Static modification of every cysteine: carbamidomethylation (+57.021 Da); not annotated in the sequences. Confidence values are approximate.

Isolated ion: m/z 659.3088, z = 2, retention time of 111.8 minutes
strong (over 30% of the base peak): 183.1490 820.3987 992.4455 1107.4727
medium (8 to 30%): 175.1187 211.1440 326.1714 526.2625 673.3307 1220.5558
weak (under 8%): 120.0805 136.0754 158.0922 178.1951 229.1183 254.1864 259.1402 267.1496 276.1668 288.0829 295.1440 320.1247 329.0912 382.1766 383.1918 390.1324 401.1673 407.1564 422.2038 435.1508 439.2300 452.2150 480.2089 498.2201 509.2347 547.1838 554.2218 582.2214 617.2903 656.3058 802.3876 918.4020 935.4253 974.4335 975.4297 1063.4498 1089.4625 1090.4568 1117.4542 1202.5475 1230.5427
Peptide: PIDGDFFSYTR
Confidence: firm, 99%
Mods: none
Calculated monoisotopic mass: 1316.6037 Da
Precursor error: -0.5 ppm
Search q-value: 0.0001
From protein: Aldehyde dehydrogenase, mitochondrial (ALDH2, P05091)
Protein positions: 162-172
Cleavage: one end was not made by the enzyme
Order not shown by the fragments: none
Assigned peaks: {"y1": 175.1187, "y2": 276.1668, "y3": 439.2300, "y4": 526.2625, "y5": 673.3307, "y6": 820.3987, "y7": 935.4253, "y8": 992.4455, "y9": 1107.4727, "y10": 1220.5558, "b2": 211.1440, "b3": 326.1714, "b4": 383.1918, "b5": 498.2201, "y1-NH3": 158.0922, "y2-NH3": 259.1402, "y3-NH3": 422.2038, "y4-NH3": 509.2347, "y5-NH3": 656.3058, "y6-H2O": 802.3876, "y7-NH3": 918.4020, "y8-H2O": 974.4335, "y9-H2O": 1089.4625, "y9-NH3": 1090.4568, "y10-H2O": 1202.5475, "b5-H2O": 480.2089, "a2": 183.1490, "int. ID": 229.1183, "int. FF-CO": 267.1496, "int. DGD": 288.0829, "int. FF": 295.1440, "int. GDF": 320.1247, "int. FFS": 382.1766, "int. IDGD": 401.1673, "int. DGDF": 435.1508, "Imm-F": 120.0805, "Imm-Y": 136.0754, "y8-H2O isotope": 975.4297}

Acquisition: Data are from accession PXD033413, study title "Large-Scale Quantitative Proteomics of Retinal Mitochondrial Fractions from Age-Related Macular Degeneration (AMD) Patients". Sample species: Homo sapiens. The sample: material: retinal pigment epithelium, organelle-enriched fraction; clinical group: no AMD (Minnesota Grading System stage 1). Proteins were digested with trypsin. The mass spectrometer was Orbitrap Fusion Lumos.